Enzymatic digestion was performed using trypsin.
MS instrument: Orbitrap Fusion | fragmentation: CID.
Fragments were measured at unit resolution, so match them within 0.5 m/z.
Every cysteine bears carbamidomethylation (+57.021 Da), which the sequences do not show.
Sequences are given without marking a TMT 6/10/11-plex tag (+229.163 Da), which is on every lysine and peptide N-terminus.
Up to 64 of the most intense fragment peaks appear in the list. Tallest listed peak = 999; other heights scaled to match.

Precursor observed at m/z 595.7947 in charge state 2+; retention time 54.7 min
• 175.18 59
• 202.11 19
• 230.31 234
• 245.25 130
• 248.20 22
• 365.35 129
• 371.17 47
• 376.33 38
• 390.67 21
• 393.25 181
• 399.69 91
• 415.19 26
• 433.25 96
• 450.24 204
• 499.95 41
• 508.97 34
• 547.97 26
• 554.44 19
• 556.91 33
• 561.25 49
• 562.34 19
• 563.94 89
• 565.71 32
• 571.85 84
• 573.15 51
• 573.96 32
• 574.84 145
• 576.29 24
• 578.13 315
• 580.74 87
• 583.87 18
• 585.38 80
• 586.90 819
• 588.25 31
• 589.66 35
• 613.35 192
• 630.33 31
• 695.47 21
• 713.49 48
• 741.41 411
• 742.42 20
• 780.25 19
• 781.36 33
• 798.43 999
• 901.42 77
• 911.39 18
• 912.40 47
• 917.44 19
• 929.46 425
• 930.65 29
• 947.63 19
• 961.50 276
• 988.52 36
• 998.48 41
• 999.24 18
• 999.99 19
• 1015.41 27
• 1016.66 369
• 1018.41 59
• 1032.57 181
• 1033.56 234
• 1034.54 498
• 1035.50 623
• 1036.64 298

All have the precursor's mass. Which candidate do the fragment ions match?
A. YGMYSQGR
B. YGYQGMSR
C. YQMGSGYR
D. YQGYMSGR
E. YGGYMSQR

Candidate B.

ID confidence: 99%
Annotation: y1 (175.18) | a1 (365.35) | y6^2+ (371.17) | y3 or b1 (393.25) | y7^2+ (399.69) | y4-NH3 or b2-NH3 (433.25) | b2 or y4 (450.24) | y5-NH3 (561.25) | y5-NH3 13C (562.34) | y5 (578.13) | a3 (585.38) | prec-H2O^2+ (586.90) | b3 (613.35) | a4 (713.49) | y6 (741.41) | y6 13C (742.42) | y7 or b5 (798.43) | b6-NH3 (912.40) | b6 (929.46) | b6 13C (930.65) | a7 (988.52) | b7-H2O (998.48) | b7 (1016.66)